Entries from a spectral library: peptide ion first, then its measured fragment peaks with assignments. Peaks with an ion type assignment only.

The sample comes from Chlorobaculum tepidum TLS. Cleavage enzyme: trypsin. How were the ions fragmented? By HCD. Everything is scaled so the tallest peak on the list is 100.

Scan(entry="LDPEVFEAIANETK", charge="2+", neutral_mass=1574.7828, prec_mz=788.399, moz=[199.108, 201.124, 213.087, 227.103, 229.118, 244.093, 248.160, 277.119, 298.177, 315.131, 326.171, 342.130, 345.141, 348.156, 359.193, 376.188, 441.199, 447.224, 455.215, 473.239, 474.220, 491.246, 544.275, 554.284, 562.284, 602.283, 673.320, 674.342, 675.367, 746.404, 857.437, 875.445, 1005.487, 1022.514, 1121.582, 1250.628, 1347.676], y=[36, 9, 6, 100, 6, 5, 15, 7, 6, 4, 47, 12, 4, 12, 6, 6, 7, 4, 6, 8, 5, 16, 4, 4, 32, 5, 10, 14, 22, 30, 9, 31, 4, 64, 40, 15, 9], ann=["internal-PE-CO", "a2", "internal-DP", "internal-PE", "b2", "internal-NE", "y2", "internal-FE", "a3", "internal-ANE", "b3", "internal-DPE", "internal-NET", "internal-FEA", "y3-H2O", "internal-EVF", "internal-DPEV", "internal-VFEA", "b4", "y4-H2O", "y4-NH3", "y4", "y5-H2O", "b5", "y5", "internal-PEVFE", "internal-PEVFEA", "y12(2+)", "y6", "y7", "y8-H2O", "y8", "y9-NH3", "y9", "y10", "y11", "y12"])
Conf.: 0.99

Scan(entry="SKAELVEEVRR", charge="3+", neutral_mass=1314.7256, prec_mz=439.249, moz=[198.124, 201.087, 215.139, 216.134, 243.134, 280.169, 287.172, 314.171, 394.226, 450.768, 515.293, 550.808, 671.348, 688.377, 770.417, 883.498], y=[4, 17, 15, 7, 11, 5, 5, 7, 5, 18, 100, 91, 12, 5, 7, 5], ann=["b2-H2O", "internal-AE", "internal-EL-CO", "b2", "internal-EL", "y4(2+)", "b3", "internal-AEL", "y6(2+)", "y7(2+)", "y8(2+)", "y9(2+)", "y5-NH3", "y5", "y6-NH3", "y7-NH3"])
Conf.: 0.99

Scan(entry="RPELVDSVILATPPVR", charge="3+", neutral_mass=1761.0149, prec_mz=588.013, moz=[185.128, 199.180, 227.176, 234.650, 254.162, 276.169, 311.688, 368.230, 371.241, 390.207, 399.212, 439.741, 448.746, 451.267, 468.293, 496.288, 505.286, 569.341, 595.357, 622.367, 640.378, 710.383, 735.452, 753.462, 779.405, 797.415, 848.528, 866.547, 868.489, 878.472, 896.483, 981.573, 1009.568, 1122.650], y=[6, 7, 6, 7, 7, 8, 3, 4, 9, 9, 3, 6, 6, 13, 62, 7, 8, 49, 6, 17, 70, 18, 15, 56, 26, 45, 3, 14, 27, 8, 100, 17, 61, 5], ann=["internal-LA", "internal-IL-CO", "internal-IL", "y4(2+)", "b2", "y5-H2O(2+)", "y6-H2O(2+)", "y7-H2O(2+)", "y3", "b7-H2O(2+)", "b7(2+)", "b8-H2O(2+)", "b8(2+)", "y4-NH3", "y4", "b4", "b9(2+)", "y5", "b5", "y6-H2O", "y6", "b6", "y7-H2O", "y7", "b7-H2O", "b7", "y8-H2O", "y8", "a8", "b8-H2O", "b8", "a9", "b9", "b10"])
Conf.: 0.99

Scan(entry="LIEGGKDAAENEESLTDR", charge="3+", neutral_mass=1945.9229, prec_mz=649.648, moz=[186.124, 199.180, 227.175, 391.194, 504.274, 591.310, 702.343, 720.353, 849.394, 851.880, 860.887, 963.436, 1092.480, 1163.517, 1234.552, 1349.581], y=[21, 100, 36, 24, 14, 74, 10, 41, 23, 29, 16, 29, 29, 28, 17, 24], ann=["internal-GK", "a2", "b2", "y3", "y4", "y5", "y6-H2O", "y6", "y7", "y16-H2O(2+)", "y16(2+)", "y8", "y9", "y10", "y11", "y12"])
Conf.: 0.99